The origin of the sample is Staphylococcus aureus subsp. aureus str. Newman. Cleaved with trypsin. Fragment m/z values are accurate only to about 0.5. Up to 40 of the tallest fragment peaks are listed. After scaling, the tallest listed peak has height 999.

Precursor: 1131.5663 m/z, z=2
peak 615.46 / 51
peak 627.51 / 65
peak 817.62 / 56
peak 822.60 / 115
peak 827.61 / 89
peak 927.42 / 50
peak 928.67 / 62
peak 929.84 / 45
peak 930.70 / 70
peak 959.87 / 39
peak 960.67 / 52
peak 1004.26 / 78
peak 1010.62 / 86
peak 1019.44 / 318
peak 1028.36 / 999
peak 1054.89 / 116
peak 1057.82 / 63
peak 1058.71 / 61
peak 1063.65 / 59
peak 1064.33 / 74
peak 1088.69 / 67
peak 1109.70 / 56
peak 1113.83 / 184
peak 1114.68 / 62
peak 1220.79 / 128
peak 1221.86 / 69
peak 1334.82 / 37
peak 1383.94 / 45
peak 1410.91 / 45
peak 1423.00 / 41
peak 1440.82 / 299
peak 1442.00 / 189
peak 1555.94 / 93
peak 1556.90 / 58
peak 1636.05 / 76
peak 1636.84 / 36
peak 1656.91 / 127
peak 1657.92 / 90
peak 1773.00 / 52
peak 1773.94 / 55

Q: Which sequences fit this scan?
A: AK(+8)PSTLTDGYYETSIHSFTK(+8) [very high, 99%]

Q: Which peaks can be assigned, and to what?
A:
| m/z | ion |
|---|---|
| 627.51 | y5 |
| 822.60 | b8 |
| 827.61 | y7 |
| 928.67 | y8 |
| 929.84 | y8 13C |
| 930.70 | b17(2+) |
| 1004.26 | b18(2+) |
| 1019.44 | y18-18(2+) |
| 1028.36 | y18(2+) |
| 1054.89 | b19(2+) |
| 1057.82 | y9 |
| 1220.79 | y10 |
| 1221.86 | y10 13C |
| 1334.82 | b12 |
| 1383.94 | y11 |
| 1440.82 | y12 |
| 1442.00 | y12 13C |
| 1555.94 | y13 |
| 1556.90 | y13 13C |
| 1636.05 | b15 |
| 1656.91 | y14 |
| 1657.92 | y14 13C |
| 1773.00 | b16 |
| 1773.94 | b16 13C |

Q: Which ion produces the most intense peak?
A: That peak, m/z 1028.36, is y18(2+): the last 18 residues (PSTLTDGYYETSIHSFTK), charge 2+.

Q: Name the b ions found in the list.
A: b8, b12, b15, b16, b17, b18 and b19.

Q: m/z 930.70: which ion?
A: m/z 930.70 is labelled b17(2+), which refers to the first 17 residues (AKPSTLTDGYYETSIHS), charge 2+.